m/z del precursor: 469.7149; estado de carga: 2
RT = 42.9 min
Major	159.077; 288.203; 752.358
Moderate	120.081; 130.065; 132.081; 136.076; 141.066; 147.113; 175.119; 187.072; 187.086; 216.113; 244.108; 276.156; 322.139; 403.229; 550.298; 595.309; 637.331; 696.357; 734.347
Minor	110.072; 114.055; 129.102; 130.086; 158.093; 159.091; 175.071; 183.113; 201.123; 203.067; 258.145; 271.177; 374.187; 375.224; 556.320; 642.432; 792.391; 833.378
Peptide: DADSFDLR (almost certain, 99%)
Modifications: none
Monoisotopic mass: 937.4141 Da
Precursor error: +1.2 ppm
Explained intensity: 58%
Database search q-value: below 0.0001
Order taken from the database: D1-A2
Peak annotations:
159.077 → a2
288.203 → y2
752.358 → y6
637.331 → y5
187.072 → b2
175.119 → y1
403.229 → y3
120.081 → immonium F
550.298 → y4
734.347 → y6-H2O
175.071 → internal-DS-CO
271.177 → y2-NH3
203.067 → internal-DS
158.093 → y1-NH3

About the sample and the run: The sample: organism: Arabidopsis thaliana; strain: Col-0; material: purified chloroplasts from rosette leaves; time: about 9 weeks after sowing; medium: potting mix, short day (10 h light); extract: PreOmics iST lysis, S-trap tryptic digest. Cleaved with trypsin. Instrument: Q Exactive HF; fragmentation: HCD.